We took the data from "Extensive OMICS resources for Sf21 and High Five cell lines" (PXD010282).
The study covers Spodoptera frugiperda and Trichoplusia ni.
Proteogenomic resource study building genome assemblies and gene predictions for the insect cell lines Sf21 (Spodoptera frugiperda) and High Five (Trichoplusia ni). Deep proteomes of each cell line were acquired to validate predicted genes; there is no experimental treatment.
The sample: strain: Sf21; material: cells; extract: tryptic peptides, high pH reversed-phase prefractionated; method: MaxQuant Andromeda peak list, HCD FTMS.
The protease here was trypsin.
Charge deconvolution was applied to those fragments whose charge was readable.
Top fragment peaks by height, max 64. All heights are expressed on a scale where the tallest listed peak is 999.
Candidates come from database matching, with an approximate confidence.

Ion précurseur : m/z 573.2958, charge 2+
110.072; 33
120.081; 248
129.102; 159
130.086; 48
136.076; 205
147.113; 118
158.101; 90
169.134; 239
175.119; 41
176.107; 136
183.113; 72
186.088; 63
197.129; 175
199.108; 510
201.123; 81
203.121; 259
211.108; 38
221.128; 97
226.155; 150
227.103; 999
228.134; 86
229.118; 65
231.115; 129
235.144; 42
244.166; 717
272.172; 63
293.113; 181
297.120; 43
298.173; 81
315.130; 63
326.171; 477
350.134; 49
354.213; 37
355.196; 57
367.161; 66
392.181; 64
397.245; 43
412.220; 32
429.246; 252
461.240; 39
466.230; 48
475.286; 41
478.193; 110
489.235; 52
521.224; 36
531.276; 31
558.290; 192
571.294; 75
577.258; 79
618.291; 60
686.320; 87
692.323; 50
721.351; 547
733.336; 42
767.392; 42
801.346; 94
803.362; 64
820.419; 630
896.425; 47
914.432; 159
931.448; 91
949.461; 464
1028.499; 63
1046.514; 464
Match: VPEVYEGQPK (0.99)
Modifications: none; Chemical formula: C52H80N12O17; Theoretical neutral mass: 1144.5764 Da; Mass error: +0.5 ppm; Backbone bonds with an ion: 8 of 9; Measured neutral mass: 1144.577 Da
Peaks accounted for: 227.103 [internal-PE]; 244.166 [y2]; 820.419 [y7]; 721.351 [y6]; 199.108 [internal-PE-CO]; 326.171 [b3]; 949.461 [y8]; 1046.514 [y9]; 429.246 [y4]; 169.134 [a2]; 136.076 [immonium Y]; 558.290 [y5]; 293.113 [internal-YE]; 197.129 [b2]; 129.102 [y1-H2O]; 226.155 [y2-H2O]; 147.113 [y1]; 478.193 [internal-YEGQ]; 931.448 [y8-H2O]; 201.123 [internal-EV-CO]; 298.173 [a3]; 229.118 [internal-EV]; 392.181 [internal-EVY]; 186.088 [internal-GQ]; 315.130 [internal-EGQ]; 1028.499 [y9-H2O]; 355.196 [y3-NH3]; 489.235 [internal-PEVY]; 350.134 [internal-YEG]; 466.230 [y8-H2O(2+)]; 130.086 [y1-NH3]; 297.120 [internal-EGQ-H2O]; 211.108 [internal-EV-H2O]; 354.213 [y3-H2O]; 521.224 [internal-EVYE]; 412.220 [y4-NH3]